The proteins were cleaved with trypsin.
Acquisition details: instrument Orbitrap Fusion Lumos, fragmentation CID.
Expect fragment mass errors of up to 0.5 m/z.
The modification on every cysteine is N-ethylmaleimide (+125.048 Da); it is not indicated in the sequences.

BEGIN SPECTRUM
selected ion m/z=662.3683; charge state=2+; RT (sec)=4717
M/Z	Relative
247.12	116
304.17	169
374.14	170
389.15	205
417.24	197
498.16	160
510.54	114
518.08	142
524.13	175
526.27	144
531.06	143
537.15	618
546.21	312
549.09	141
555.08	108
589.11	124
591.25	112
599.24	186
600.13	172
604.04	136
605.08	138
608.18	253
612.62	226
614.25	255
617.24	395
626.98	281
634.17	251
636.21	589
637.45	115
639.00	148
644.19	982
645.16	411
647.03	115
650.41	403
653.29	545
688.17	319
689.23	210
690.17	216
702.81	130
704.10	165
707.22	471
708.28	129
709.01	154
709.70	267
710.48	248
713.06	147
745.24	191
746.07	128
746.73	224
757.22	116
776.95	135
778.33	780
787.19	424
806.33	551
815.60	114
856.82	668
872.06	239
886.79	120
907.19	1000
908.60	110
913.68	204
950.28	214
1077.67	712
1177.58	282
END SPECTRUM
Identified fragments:
y3 374.14
y4 537.15
y5 636.21
y6 707.22
y7 778.33
y8 907.19
y10 1077.67
b2 247.12
b3 304.17
b4 417.24
b5 546.21
b6 617.24
b7 688.17
b8 787.19
b9 950.28
b11 1177.58
b6-H2O 599.24
a4 389.15
a5 518.08
precursor-H2O^2 653.29
y6 isotope 708.28
Candidates, best first:
  VFGLEAAVYQVK, 99%
Modifications: none
Precursor error: -1.0 ppm
Share of listed intensity explained: 46%
Observed mass: 1322.722 Da
Stretches of unproven order: V1-F2, Q10-V11